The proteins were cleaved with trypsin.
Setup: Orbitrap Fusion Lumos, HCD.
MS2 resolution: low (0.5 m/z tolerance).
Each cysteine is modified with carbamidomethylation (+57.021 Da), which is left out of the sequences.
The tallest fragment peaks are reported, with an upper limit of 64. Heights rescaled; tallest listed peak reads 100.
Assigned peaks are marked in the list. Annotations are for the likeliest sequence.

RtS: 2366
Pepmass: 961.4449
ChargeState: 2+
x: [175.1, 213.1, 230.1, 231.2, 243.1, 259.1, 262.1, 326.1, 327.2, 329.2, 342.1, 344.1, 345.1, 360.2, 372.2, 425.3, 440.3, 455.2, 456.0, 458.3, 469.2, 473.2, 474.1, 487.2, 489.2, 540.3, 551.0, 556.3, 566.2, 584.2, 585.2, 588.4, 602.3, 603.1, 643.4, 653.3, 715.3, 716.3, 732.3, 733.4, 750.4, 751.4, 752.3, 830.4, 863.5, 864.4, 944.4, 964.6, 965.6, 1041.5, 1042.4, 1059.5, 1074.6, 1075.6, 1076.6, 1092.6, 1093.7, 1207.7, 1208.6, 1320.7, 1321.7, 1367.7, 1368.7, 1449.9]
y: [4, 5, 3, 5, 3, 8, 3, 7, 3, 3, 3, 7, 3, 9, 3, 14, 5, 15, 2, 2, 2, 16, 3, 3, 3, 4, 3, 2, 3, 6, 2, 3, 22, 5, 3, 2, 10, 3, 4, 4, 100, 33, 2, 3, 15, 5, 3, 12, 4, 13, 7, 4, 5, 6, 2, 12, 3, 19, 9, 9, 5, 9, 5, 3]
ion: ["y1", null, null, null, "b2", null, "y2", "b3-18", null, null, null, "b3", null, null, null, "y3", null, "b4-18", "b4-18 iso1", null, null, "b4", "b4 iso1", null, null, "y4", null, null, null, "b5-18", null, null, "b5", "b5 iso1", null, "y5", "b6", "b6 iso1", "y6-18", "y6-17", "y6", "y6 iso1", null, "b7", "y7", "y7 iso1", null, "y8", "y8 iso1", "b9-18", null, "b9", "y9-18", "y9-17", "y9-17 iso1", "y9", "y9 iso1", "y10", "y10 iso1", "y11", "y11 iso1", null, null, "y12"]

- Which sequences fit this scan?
  [Gln->pyro-Glu]-QMTEELDQTIPLDYSR 0.99

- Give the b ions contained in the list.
  b2, b3, b4, b5, b6, b7 and b9.

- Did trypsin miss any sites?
  Missed sites: 0.

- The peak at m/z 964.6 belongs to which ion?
  That's y8 at m/z 964.6, in other words the last 8 residues (TIPLDYSR), charge 1+.